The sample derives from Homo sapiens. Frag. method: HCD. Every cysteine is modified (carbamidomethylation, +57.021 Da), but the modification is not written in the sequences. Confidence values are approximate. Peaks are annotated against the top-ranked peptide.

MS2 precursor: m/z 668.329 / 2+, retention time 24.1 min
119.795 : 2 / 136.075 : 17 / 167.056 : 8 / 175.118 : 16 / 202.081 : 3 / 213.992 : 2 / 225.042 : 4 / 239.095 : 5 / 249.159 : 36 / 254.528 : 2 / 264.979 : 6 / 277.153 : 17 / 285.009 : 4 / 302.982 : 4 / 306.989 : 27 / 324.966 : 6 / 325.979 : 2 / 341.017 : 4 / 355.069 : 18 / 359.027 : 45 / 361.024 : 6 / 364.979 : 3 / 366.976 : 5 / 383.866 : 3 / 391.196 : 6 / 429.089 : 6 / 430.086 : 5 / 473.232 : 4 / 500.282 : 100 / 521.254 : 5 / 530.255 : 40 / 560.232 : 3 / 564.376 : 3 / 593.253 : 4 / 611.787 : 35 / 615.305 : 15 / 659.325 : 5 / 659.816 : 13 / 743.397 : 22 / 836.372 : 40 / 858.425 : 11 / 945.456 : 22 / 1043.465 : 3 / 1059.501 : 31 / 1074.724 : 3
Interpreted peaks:
m/z 136.075: Y immonium
m/z 175.118: y1
m/z 202.081: internal NS
m/z 249.159: a2
m/z 277.153: b2
m/z 391.196: b3
m/z 473.232: y8^2
m/z 500.282: y4
m/z 521.254: y9-18^2
m/z 530.255: y9^2
m/z 593.253: b5
m/z 611.787: y10^2
m/z 615.305: y5
m/z 659.325: parent-18^2
m/z 659.816: parent-17^2
m/z 743.397: y6
m/z 836.372: b7
m/z 858.425: y7
m/z 945.456: y8
m/z 1059.501: y9
Peptide call: IYNSDKDPVER
How sure: confident, 99%
Elemental formula: C57H90N16O21; Explained intensity: 71%; Protein's organism: Homo sapiens; Precursor neutral mass: 1334.643 Da; Order not fixed by the main ion series: P8-E10